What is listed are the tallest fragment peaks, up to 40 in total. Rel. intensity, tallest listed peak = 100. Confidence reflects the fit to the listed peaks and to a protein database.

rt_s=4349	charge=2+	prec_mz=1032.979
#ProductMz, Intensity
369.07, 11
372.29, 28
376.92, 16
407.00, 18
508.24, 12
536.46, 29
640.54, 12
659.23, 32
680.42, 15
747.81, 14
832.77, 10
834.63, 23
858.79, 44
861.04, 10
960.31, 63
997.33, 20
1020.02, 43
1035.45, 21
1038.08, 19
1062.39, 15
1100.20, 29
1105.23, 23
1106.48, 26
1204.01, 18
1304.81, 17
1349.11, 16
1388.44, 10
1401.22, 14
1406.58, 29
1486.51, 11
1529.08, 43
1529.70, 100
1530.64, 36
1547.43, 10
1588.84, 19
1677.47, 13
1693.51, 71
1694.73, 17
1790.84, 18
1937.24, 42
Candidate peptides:
  YEGWPEVVEMEGC[+71.0371]IPQK (90%)
Protein: Protein FAM3C (FAM3C, Q92520); Protein positions: 209-225; Organism: Homo sapiens
What each peak is: 372.29 -> y3, 508.24 -> a4, 536.46 -> b4, 659.23 -> y5, 858.79 -> y14²⁺, 960.31 -> b8, 1105.23 -> y9, 1388.44 -> b12-H2O, 1406.58 -> b12, 1529.70 -> y13, 1530.64 -> y13 M+1, 1693.51 -> b14, 1790.84 -> b15

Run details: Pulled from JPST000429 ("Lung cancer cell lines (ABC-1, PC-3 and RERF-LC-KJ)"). Sample species: Homo sapiens. Recorded for this sample: strain: ABC-1; material: cells; health: lung adenocarcinoma. The peptides come from proteins digested with trypsin. Mass spectrometer: LTQ Orbitrap. Fragmentation method: CID. Fragment tolerance: 0.5 m/z.